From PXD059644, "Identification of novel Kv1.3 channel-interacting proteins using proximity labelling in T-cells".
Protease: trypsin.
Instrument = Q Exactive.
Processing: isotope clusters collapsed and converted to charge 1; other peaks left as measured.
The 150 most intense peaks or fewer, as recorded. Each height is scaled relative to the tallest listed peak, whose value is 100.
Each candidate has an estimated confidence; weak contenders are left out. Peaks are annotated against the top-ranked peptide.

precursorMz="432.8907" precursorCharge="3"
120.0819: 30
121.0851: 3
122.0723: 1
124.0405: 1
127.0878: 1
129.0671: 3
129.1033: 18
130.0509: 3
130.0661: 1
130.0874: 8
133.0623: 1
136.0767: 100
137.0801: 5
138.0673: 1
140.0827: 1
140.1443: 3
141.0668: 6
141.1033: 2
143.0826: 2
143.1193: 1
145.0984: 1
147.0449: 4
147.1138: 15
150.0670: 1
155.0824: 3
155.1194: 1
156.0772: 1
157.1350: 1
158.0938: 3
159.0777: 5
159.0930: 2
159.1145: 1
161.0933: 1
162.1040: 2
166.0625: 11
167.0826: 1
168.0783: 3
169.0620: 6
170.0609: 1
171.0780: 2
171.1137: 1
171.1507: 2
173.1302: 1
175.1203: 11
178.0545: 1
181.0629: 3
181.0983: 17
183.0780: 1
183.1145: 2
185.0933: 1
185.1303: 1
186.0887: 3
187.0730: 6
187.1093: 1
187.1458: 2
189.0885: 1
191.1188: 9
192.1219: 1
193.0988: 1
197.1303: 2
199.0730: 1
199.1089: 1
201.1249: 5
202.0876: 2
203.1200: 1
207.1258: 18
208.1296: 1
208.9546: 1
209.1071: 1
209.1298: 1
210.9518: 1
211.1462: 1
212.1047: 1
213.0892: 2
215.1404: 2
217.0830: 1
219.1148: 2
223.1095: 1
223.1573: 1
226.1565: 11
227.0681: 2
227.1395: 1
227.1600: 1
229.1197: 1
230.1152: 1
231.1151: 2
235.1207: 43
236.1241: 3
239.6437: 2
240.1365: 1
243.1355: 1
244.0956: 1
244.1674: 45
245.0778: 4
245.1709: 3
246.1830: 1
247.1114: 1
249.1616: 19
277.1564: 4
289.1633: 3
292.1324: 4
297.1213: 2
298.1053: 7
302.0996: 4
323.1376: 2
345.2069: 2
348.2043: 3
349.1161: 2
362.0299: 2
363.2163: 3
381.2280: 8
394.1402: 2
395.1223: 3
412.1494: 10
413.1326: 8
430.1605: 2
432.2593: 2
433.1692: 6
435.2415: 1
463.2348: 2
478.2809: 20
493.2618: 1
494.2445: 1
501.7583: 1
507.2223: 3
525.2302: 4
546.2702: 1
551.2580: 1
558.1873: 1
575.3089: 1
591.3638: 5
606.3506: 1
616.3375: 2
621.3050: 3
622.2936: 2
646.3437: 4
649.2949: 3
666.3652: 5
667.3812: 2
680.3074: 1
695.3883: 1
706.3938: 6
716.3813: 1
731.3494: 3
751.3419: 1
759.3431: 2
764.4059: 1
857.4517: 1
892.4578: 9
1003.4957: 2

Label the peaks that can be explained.
129.1033: y1-H2O, 130.0874: y1-NH3, 136.0767: imm Y, 137.0801: imm Y isotope, 147.1138: y1, 158.0938: internal QG-CO, 159.0777: internal GE-CO, 169.0620: internal GE-H2O, 186.0887: internal QG, 187.0730: internal GE, 191.1188: y3++, 201.1249: internal DL-CO, 207.1258: internal PH-CO, 208.1296: internal PH-CO isotope, 211.1462: internal LP, 217.0830: internal ED-CO, 226.1565: y2-H2O, 227.0681: internal ED-H2O, 227.1395: y2-NH3, 227.1600: y2-H2O isotope, 229.1197: internal DL, 235.1207: internal PH, 236.1241: internal PH isotope, 239.6437: y4++, 244.1674: y2, 245.0778: internal ED, 245.1709: y2 isotope, 249.1616: a2, 277.1564: b2, 292.1324: internal YQ, 302.0996: internal GED, 348.2043: internal LPH, 363.2163: y3-H2O, 381.2280: y3, 430.1605: internal QGED, 463.2348: internal DLPH, 478.2809: y4, 501.7583: y9-H2O++, 591.3638: y5, 706.3938: y6, 892.4578: y8, 1003.4957: y9-NH3

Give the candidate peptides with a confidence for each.
IYQGEDLPHPK
Conf.: firm, 99%